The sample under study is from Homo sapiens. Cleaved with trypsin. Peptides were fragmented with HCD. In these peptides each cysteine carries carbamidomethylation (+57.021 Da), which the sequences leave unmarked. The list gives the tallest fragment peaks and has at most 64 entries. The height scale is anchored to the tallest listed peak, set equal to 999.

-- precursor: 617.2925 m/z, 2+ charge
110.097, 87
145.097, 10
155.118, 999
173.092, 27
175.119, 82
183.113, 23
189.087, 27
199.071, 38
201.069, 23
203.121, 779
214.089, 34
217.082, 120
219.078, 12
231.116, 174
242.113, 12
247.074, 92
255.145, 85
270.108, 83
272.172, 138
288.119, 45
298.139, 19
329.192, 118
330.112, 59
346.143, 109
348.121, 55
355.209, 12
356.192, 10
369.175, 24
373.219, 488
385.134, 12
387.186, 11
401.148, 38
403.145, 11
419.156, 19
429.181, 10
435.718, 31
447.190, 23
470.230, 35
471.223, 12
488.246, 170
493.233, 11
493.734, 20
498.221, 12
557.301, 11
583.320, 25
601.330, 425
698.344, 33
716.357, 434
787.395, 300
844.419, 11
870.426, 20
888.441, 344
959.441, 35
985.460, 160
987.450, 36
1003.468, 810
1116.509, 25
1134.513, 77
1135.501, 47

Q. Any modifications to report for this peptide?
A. No, none.

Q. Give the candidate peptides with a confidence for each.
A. VMDTADLDTPR - 99%

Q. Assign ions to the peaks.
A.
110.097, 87 [unassigned]
145.097, 10 [int TA-CO]
155.118, 999 [unassigned]
173.092, 27 [int TA]
175.119, 82 [y1]
183.113, 23 [unassigned]
189.087, 27 [int DT-CO]
199.071, 38 [int DT-H2O]
201.069, 23 [unassigned]
203.121, 779 [a2]
214.089, 34 [unassigned]
217.082, 120 [int DT]
219.078, 12 [int MD-CO]
231.116, 174 [b2]
242.113, 12 [unassigned]
247.074, 92 [int MD]
255.145, 85 [y2-NH3]
270.108, 83 [int DTA-H2O]
272.172, 138 [y2]
288.119, 45 [int DTA]
298.139, 19 [unassigned]
329.192, 118 [unassigned]
330.112, 59 [int MDT-H2O]
346.143, 109 [b3]
348.121, 55 [int MDT]
355.209, 12 [y3-H2O]
356.192, 10 [y3-NH3]
369.175, 24 [unassigned]
373.219, 488 [y3]
385.134, 12 [unassigned]
387.186, 11 [unassigned]
401.148, 38 [unassigned]
403.145, 11 [int DTAD]
419.156, 19 [int MDTA]
429.181, 10 [b4-H2O]
435.718, 31 [y8-H2O++]
447.190, 23 [b4]
470.230, 35 [y4-H2O]
471.223, 12 [y4-NH3]
488.246, 170 [y4]
493.233, 11 [y9-H2O++]
493.734, 20 [unassigned]
498.221, 12 [unassigned]
557.301, 11 [unassigned]
583.320, 25 [y5-H2O]
601.330, 425 [y5]
698.344, 33 [y6-H2O]
716.357, 434 [y6]
787.395, 300 [y7]
844.419, 11 [unassigned]
870.426, 20 [y8-H2O]
888.441, 344 [y8]
959.441, 35 [unassigned]
985.460, 160 [y9-H2O]
987.450, 36 [unassigned]
1003.468, 810 [y9]
1116.509, 25 [unassigned]
1134.513, 77 [y10]
1135.501, 47 [unassigned]

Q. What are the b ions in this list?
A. b2, b3 and b4.

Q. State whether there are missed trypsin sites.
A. It has none.